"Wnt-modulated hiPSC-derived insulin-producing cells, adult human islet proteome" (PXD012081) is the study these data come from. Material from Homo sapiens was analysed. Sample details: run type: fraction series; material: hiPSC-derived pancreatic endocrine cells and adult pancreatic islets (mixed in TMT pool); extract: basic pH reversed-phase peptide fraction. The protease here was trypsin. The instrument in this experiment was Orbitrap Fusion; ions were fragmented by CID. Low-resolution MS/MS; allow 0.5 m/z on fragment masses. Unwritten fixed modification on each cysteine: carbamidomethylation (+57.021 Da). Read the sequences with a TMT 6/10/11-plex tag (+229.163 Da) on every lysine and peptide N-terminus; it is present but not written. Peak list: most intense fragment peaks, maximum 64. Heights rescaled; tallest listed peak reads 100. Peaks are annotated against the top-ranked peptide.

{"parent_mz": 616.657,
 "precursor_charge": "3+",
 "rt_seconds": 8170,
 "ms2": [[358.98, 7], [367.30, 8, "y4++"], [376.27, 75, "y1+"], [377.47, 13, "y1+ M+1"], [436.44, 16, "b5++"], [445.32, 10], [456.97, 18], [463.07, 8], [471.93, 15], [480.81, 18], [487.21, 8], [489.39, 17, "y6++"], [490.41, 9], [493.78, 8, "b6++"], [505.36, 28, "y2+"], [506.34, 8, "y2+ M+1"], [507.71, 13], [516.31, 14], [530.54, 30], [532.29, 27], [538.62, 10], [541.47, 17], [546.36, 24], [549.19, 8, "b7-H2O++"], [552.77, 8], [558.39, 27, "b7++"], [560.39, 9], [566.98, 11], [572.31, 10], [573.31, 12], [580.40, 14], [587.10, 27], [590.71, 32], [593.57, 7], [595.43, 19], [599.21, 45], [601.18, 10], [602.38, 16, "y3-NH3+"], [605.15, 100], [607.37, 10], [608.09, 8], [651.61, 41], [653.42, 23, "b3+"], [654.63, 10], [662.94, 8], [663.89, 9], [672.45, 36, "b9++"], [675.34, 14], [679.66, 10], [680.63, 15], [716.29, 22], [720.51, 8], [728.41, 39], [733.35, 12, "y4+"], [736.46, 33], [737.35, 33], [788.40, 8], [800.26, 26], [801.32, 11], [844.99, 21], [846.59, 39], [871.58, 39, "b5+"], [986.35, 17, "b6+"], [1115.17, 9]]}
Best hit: LFYFADENNEK, secure
Modified residues: only the fixed ones
Calculated monoisotopic mass: 1846.9507 Da
Explained intensity: 28%
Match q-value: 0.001
Protein match: Translocating chain-associated membrane protein 2 (TRAM2, Q15035)
Residues: 233-243
Organism: Homo sapiens
Order taken from the database: L1-Y3, F4-A5